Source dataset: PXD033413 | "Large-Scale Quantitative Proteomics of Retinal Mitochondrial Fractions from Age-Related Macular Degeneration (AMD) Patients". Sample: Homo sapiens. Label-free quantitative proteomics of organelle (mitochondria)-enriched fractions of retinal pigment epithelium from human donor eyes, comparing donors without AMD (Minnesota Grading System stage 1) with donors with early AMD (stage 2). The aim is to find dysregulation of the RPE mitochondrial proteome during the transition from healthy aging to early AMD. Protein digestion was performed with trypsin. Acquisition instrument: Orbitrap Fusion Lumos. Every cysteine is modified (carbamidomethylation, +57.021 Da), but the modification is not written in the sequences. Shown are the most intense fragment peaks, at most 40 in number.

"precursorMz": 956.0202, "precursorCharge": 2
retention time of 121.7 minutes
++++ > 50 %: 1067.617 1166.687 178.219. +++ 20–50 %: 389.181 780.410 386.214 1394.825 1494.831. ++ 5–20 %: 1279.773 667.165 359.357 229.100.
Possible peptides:
* TSPMTNLVLPSAVLTPNR (tentative)
Peaks accounted for: int PM (229.100) | y3 (386.214) | y10 (1067.617) | y11 (1166.687) | y12 (1279.773)